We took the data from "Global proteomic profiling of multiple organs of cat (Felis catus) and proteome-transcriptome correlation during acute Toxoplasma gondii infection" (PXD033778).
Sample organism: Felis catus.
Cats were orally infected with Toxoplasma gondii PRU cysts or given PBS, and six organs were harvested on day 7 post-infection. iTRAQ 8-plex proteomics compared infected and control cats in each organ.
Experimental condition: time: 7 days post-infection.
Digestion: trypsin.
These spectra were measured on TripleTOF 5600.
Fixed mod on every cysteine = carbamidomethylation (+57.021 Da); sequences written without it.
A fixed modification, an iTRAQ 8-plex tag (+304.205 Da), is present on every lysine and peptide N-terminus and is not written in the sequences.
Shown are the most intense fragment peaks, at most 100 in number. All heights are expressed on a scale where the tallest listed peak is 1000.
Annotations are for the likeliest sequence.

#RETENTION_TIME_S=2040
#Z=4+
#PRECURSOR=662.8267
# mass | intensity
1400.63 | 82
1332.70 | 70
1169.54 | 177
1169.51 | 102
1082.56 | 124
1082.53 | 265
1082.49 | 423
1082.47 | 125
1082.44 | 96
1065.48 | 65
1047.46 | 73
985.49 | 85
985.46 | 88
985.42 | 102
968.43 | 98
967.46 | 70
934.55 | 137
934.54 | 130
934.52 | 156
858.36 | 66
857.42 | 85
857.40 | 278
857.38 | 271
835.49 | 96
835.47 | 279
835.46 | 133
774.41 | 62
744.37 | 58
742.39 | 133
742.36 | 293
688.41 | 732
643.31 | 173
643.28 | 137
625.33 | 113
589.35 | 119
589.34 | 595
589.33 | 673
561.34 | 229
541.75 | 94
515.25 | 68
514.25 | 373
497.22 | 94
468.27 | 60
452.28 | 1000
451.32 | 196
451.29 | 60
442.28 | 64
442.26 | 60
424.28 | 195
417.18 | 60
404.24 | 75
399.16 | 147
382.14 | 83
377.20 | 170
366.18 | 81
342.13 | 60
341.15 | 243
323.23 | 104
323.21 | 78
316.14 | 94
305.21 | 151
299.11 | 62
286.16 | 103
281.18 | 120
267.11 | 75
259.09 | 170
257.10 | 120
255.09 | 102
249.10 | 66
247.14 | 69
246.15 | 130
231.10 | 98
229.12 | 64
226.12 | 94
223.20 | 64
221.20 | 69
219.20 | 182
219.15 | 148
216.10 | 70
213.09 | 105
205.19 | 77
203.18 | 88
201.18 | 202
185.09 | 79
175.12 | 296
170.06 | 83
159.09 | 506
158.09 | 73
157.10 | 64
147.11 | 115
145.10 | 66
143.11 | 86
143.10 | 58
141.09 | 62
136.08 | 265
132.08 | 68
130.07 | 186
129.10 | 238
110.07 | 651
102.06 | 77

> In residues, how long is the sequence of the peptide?
Number of residues: 19.

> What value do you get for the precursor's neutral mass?
From (m/z − 1.00728) × 4 we get 2647.278 Da.

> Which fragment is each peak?
175.12 y1 +R, 246.15 y2 +A, 377.20 y3 +M, 514.25 y4 +H, 643.31 y5 +E, 742.36 y6 +V, 857.40 y7 +D, 985.46 y8 +Q, 1082.49 y9 +P, 541.75 y9²⁺, 1169.54 y10 +S, 452.28 b1 +F, 589.34 b2 +H, 688.41 b3 +V, 835.47 b4 +F, 934.54 b5 +V, 625.33 b7²⁺ +WE, 158.09 y1-NH3, 497.22 y4-NH3, 967.46 y8-H2O, 968.43 y8-NH3, 1065.48 y9-NH3, 1332.70 b8-H2O, 424.28 a1, 561.34 a2, 185.09 internal SP, 219.15 internal VF-CO, 247.14 internal VF, 286.16 internal VW, 341.15 internal PQD, 399.16 internal WET-H2O, 417.18 internal WET, 110.07 Imm-H, 159.09 Imm-W, 305.21 cleaved tag

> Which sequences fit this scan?
FHVFVWETESPQDVEHMAR
Estimated probability: 99%

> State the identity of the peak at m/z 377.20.
That's y3 at m/z 377.20, in other words the last 3 residues (MAR), charge 1+.

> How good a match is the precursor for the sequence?
m/z calculated: 662.8272. Resulting error: -0.7 ppm.

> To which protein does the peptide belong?
Collagen alpha-4(VI) chain-like (COL6A3, A0ABI7ZRI3), residues 1736 to 1754.